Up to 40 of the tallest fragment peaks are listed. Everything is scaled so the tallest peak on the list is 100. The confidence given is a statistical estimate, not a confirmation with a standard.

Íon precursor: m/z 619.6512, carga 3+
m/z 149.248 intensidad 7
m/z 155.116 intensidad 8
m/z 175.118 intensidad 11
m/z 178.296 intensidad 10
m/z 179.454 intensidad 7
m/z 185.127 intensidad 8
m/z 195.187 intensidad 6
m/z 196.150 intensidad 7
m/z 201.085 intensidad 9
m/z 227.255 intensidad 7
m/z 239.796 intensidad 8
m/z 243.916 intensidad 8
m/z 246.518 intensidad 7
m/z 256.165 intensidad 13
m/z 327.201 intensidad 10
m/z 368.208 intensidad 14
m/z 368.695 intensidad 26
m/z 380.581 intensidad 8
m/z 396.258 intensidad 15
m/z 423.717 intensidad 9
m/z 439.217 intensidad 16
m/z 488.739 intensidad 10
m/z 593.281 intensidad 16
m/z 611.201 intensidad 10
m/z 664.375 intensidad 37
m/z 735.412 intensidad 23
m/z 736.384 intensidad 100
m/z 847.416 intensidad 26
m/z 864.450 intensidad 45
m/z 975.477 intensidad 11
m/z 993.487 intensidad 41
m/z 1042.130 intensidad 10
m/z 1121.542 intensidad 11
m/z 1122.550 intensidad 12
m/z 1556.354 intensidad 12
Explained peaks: 439.217 (y3 +YEK), 736.384 (y6 +PSL), 368.695 (y6++), 396.258 (b3 +(cam)-KPL), 664.375 (b6 +PGN), 735.412 (b7 +A), 368.208 (b7++), 864.450 (b8 +E), 993.487 (b9 +E), 1121.542 (b10 +Q), 423.717 (y7-H2O++), 847.416 (b8-NH3), 975.477 (b9-H2O), 488.739 (b9-NH3++), 201.085 (internal AE), 1122.550 (b10 isotope)
Call: (cam)-KPLPGNAEEQPSLYEK [0.35]
Observed mass: 1855.932 Da

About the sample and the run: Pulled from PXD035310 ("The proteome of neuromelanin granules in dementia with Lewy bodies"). The sample analysed here came from Homo sapiens. The proteins were cleaved with trypsin. Setup: Orbitrap Fusion Lumos, HCD.